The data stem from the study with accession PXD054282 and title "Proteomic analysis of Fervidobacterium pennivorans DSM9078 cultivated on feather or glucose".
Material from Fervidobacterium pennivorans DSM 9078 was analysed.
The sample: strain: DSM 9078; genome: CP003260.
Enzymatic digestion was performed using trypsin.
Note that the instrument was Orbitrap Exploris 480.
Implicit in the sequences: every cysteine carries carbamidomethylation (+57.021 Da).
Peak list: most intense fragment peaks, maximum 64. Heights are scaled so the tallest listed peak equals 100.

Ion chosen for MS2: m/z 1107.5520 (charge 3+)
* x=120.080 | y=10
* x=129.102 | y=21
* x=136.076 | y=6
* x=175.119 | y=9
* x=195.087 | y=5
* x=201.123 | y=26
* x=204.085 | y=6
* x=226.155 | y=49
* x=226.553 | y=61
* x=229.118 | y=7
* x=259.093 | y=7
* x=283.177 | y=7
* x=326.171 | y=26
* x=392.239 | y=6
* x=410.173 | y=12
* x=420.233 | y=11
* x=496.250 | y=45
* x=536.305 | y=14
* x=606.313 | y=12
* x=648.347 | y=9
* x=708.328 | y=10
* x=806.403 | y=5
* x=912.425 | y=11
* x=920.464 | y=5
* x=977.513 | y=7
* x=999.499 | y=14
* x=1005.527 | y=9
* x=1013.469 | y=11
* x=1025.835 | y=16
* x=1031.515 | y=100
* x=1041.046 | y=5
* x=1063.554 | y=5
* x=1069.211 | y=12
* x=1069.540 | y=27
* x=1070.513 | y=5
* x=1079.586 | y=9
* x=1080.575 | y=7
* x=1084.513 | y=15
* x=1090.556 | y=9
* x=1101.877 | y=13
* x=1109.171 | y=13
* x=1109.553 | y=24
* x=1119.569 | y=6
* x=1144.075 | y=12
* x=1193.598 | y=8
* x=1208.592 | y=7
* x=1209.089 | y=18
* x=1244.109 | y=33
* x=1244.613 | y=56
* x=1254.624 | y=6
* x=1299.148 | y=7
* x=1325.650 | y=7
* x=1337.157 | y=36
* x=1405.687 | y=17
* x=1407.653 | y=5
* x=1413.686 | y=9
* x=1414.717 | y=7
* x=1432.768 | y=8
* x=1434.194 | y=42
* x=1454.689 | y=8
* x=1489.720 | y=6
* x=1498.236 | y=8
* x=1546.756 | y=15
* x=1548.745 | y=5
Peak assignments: 175.119 y1 | 496.250 y4 | 708.328 y6 | 912.425 y8 | 1013.469 y9 | 1084.513 y10 | 1254.624 y12 | 1325.650 y13 | 1454.689 y14 | 1144.075 y21++ | 1208.592 y22++ | 1244.109 y23++ | 1337.157 y24++ | 1405.687 y25++ | 1434.194 y26++ | 1498.236 y27++ | 1546.756 y28++ | 1031.515 y28+++ | 1069.211 y29+++ | 229.118 b2 | 326.171 b3 | 648.347 b6 | 1489.720 y27-NH3++ | 201.123 a2 | 1101.877 prec-NH3+++ | 283.177 int PKG | 420.233 int PKGH | 606.313 int PKGHW | 120.080 imm(F) | 136.076 imm(Y) | 1069.540 y29+++ isotope | 1209.089 y22++ isotope | 1244.613 y23++ isotope
Putative peptide: DIPKGHWAESFVTRLEEAGIATGFPDGTYR
Estimated probability: 99%
Next best: nothing close
Modifications: none
Elemental formula: C150H222N40O46
Monoisotopic mass: 3319.6262 Da
Mass error: +2.4 ppm
Cleavages seen: 18 of 29
Protein match: S-layer protein (Ferpe_1923, H9UEM9)